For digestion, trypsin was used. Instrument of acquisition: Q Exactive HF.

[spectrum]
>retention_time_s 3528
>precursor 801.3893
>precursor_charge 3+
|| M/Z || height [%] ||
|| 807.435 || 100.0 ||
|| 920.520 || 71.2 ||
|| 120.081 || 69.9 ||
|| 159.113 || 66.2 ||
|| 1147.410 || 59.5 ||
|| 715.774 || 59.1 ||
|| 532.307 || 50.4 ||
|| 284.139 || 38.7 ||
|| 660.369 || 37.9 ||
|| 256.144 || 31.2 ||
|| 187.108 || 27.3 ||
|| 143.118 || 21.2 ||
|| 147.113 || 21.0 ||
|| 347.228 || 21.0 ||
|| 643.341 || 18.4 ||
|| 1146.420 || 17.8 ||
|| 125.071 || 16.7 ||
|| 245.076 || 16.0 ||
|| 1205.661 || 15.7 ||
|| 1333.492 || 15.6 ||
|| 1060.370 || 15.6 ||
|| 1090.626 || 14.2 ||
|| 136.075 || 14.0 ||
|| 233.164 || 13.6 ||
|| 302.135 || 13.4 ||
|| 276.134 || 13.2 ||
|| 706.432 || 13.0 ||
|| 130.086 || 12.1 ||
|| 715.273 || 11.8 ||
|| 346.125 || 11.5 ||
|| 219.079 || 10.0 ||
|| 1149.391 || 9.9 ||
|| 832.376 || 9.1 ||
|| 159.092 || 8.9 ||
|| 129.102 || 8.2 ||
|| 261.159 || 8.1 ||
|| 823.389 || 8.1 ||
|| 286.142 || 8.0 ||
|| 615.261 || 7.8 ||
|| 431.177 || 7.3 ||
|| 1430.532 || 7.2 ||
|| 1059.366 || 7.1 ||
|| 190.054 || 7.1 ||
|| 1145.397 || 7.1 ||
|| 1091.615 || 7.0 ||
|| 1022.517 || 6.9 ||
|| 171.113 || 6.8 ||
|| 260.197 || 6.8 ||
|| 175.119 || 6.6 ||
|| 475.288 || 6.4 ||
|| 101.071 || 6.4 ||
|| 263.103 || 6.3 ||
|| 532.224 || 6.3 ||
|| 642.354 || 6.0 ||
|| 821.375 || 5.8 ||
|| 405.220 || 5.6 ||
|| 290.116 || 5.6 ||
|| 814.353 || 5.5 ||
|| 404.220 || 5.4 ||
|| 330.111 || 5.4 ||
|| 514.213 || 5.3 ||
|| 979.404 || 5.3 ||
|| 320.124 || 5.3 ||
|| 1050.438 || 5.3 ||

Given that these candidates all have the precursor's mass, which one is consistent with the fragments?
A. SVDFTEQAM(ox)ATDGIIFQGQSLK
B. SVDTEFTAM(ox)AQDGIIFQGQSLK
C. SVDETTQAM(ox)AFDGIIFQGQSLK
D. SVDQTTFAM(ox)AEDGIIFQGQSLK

SVDETTQAM(ox)AFDGIIFQGQSLK, listed as C. Per candidate, the matched b and y ions number 13 for A, 14 for B, 18 for C and 13 for D.

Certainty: 99%
Marked peaks: 807.44 is y7, 920.52 is y8, 120.08 is immonium F, 159.11 is a2, 532.31 is y5, 660.37 is y6, 187.11 is b2, 143.12 is GI-CO internal, 147.11 is y1, 347.23 is y3, 643.34 is y6-NH3, 245.08 is DE internal, 1205.66 is y11, 1090.63 is y10, 233.16 is IF-CO internal, 302.14 is b3, 276.13 is FQ internal, 130.09 is y1-NH3, 346.13 is DET internal, 219.08 is AM(ox) internal, 832.38 is b8, 129.10 is y1-H2O, 261.16 is IF internal, 286.14 is DGI internal, 615.26 is b6-H2O, 431.18 is b4, 171.11 is GI internal, 260.20 is y2, 475.29 is y4, 101.07 is immonium Q, 263.10 is FD internal, 532.22 is b5, 642.35 is y6-H2O, 290.12 is AM(ox)A internal, 814.35 is b8-H2O, 404.22 is y7++, 514.21 is b5-H2O, 979.40 is b9, 320.12 is FDG internal, 1050.44 is b10